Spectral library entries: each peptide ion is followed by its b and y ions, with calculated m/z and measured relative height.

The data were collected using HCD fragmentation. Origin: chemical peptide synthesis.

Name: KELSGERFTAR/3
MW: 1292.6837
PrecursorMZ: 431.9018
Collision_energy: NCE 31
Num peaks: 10
175.119 7 y1
246.156 1 y2
258.145 1 b2
325.690 5 y5(2+)
347.204 2 y3
418.722 3 y7(2+)
462.238 16 y8(2+)
494.272 4 y4
518.780 64 y9(2+)
583.302 100 y10(2+)

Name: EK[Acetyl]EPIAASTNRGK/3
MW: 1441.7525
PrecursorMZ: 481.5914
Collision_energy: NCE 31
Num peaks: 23
147.113 2 y1
204.134 2 y2
288.167 7 y5(2+)
300.155 16 b2
331.683 18 y6(2+)
355.690 2 b6(2+)
367.201 19 y7(2+)
402.720 35 y8(2+)
429.198 14 b3
459.262 13 y9(2+)
474.278 12 y4
507.788 100 y10(2+)
526.251 4 b4
572.309 23 y11(2+)
575.326 29 y5
639.335 9 b5
657.362 3 y12(2+)
662.358 73 y6
710.372 8 b6
733.395 58 y7
804.432 81 y8
917.516 11 y9
1014.569 3 y10

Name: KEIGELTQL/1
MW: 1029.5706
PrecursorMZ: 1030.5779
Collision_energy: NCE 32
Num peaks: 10
258.145 21 b2
260.160 16 y2
361.208 19 y3
371.229 50 b3
428.250 12 b4
557.293 82 b5
670.377 100 b6
771.425 72 b7
773.440 18 y7
899.483 75 b8

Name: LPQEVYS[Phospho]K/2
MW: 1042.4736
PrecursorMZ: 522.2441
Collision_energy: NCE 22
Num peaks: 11
147.113 7 y1
211.144 34 b2
339.203 6 b3
465.702 100 y7(2+)
468.245 10 b4
477.174 6 y3
567.314 17 b5
576.243 5 y4
705.286 5 y5
730.377 9 b6
930.397 12 y7

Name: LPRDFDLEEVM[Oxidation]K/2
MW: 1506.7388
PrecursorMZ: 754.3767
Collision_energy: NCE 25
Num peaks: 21
147.113 30 y1
294.148 100 y2
367.245 7 b3
393.217 48 y3
482.272 11 b4
493.751 7 b8(2+)
522.259 33 y4
558.272 44 b9(2+)
607.806 22 b10(2+)
649.308 19 y10(2+)
651.302 11 y5
681.324 19 b11(2+)
697.835 15 y11(2+)
744.367 85 b6
764.386 48 y6
857.452 19 b7
986.494 48 b8
1115.537 89 b9
1141.508 4 y9
1214.605 81 b10
1361.641 26 b11

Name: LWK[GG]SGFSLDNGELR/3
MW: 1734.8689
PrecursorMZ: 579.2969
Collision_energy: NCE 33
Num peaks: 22
175.119 13 y1
288.203 23 y2
300.171 14 b2
408.714 1 y7(2+)
417.246 5 y3
452.230 1 y8(2+)
460.735 1 b7(2+)
474.267 27 y4
542.309 8 b3
554.275 2 y10(2+)
588.310 61 y5
629.341 3 b4
703.337 100 y6
718.860 7 y12(2+)
811.900 2 y13(2+)
816.421 22 y7
833.430 5 b6
903.453 25 y8
920.462 10 b7
1050.521 2 y9
1107.543 8 y10
1194.575 11 y11

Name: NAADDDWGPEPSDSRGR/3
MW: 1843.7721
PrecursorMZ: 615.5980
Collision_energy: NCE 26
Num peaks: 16
186.087 23 b2
238.140 2 y4(2+)
257.124 7 b3
372.151 2 b4
387.696 7 y7(2+)
475.274 3 y4
500.744 11 y9(2+)
529.255 34 y10(2+)
602.205 1 b6
622.294 33 y11(2+)
679.808 15 y12(2+)
737.321 21 y13(2+)
774.385 2 y7
794.835 60 y14(2+)
830.353 100 y15(2+)
865.872 8 y16(2+)

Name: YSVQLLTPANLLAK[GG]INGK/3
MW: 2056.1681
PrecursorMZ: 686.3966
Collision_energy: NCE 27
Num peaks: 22
147.113 19 y1
204.134 9 y2
251.103 23 b2
318.177 11 y3
431.261 20 y4
478.230 22 b4
591.314 27 b5
626.872 100 y11(2+)
673.399 22 y5
677.396 73 y12(2+)
704.398 19 b6
733.938 36 y13(2+)
744.436 79 y6
790.480 49 y14(2+)
805.445 15 b7
854.509 24 y15(2+)
857.520 61 y7
947.560 15 y17(2+)
970.604 15 y8
1087.578 22 b10
1200.662 13 b11
1353.785 11 y12

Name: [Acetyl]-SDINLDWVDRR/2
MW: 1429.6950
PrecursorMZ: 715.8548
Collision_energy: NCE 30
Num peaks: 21
175.119 19 y1
331.220 65 y2
358.161 25 b3
366.201 100 y5(2+)
423.714 5 y6(2+)
446.247 3 y3
472.204 16 b4
480.257 5 y7(2+)
537.278 7 y8(2+)
545.315 1 y4
585.288 15 b5
593.820 86 y9(2+)
651.333 4 y10(2+)
700.315 8 b6
731.395 12 y5
846.422 3 y6
886.394 4 b7
959.506 1 y7
985.463 2 b8
1073.549 2 y8
1256.591 3 b10

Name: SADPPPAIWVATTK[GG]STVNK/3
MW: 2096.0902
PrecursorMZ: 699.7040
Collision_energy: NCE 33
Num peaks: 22
131.081 53 y2(2+)
147.113 27 y1
159.076 51 b2
261.156 36 y2
274.103 31 b3
360.224 8 y3
446.248 8 y7(2+)
461.272 8 y4
496.772 9 y8(2+)
532.291 5 y9(2+)
548.304 25 y5
749.383 11 b8
790.442 16 y6
815.452 19 y14(2+)
863.978 100 y15(2+)
891.489 18 y7
912.504 53 y16(2+)
992.537 31 y8
1063.574 40 y9
1162.643 20 y10
1348.722 17 y11
1629.896 8 y14

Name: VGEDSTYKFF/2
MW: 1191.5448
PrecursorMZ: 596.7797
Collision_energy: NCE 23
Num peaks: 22
157.097 41 b2
166.086 80 y1
286.140 37 b3
313.155 83 y2
396.700 2 y6(2+)
401.167 45 b4
440.706 6 b8(2+)
441.250 37 y3
488.199 12 b5
514.240 43 b9(2+)
518.735 21 y8(2+)
547.245 10 y9(2+)
589.246 9 b6
604.313 40 y4
705.361 36 y5
752.310 24 b7
792.393 53 y6
880.405 63 b8
907.420 67 y7
1027.473 70 b9
1036.462 35 y8
1093.484 100 y9

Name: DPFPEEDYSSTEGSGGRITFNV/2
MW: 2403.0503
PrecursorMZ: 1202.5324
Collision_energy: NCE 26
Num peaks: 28
213.087 13 b2
232.129 3 y2
360.155 19 b3
379.198 3 y3
457.208 4 b4
480.245 3 y4
586.251 4 b5
715.293 7 b6
749.430 2 y6
806.452 2 y7
830.320 8 b7
863.473 7 y8
950.505 3 y9
962.913 1 b18(2+)
993.384 7 b8
1007.527 15 y10
1013.437 5 b19(2+)
1022.958 100 y19(2+)
1080.416 4 b9
1086.971 5 b20(2+)
1096.493 43 y20(2+)
1136.569 5 y11
1143.993 7 b21(2+)
1145.019 7 y21(2+)
1237.617 5 y12
1324.649 6 y13
1411.681 6 y14
1574.745 1 y15